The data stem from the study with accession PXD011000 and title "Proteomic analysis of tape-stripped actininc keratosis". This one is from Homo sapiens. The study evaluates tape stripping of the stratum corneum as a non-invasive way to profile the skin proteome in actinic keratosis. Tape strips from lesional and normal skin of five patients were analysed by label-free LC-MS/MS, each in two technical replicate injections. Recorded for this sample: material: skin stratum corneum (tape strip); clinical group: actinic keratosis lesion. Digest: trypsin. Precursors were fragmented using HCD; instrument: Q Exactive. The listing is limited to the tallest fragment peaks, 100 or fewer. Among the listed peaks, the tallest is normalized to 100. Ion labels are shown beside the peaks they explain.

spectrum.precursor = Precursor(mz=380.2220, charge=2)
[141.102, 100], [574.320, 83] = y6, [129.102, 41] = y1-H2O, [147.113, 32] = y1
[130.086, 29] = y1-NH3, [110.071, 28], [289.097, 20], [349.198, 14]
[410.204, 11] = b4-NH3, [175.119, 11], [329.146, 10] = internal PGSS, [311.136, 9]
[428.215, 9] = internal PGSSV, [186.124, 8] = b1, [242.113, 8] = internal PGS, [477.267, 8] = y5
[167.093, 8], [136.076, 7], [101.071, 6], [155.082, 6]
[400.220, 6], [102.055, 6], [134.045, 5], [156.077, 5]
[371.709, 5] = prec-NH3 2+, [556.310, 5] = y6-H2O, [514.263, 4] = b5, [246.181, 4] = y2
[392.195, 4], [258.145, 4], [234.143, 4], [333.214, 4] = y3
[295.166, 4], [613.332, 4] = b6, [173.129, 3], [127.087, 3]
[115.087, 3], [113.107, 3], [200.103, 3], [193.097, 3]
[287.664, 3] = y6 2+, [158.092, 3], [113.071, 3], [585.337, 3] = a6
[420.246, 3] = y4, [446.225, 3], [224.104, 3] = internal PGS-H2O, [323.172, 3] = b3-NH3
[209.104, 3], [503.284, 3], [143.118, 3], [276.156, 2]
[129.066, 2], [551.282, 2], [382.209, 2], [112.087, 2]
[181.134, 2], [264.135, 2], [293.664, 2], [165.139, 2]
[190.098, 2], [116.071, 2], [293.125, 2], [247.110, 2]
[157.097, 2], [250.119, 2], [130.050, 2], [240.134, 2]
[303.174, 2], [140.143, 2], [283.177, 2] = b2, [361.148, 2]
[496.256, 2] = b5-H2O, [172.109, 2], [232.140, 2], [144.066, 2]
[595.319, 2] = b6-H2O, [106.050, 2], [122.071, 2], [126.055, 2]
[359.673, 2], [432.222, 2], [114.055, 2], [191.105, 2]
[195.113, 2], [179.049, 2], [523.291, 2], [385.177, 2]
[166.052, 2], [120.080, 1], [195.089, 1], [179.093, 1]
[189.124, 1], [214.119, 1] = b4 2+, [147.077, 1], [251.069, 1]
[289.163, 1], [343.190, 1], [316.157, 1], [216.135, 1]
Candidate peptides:
1) [+57.0215]-KPGSSVK (0.90)
Molecular formula: C32H58N10O11 | Monoisotopic mass: 758.4287 Da | Order taken from the database: none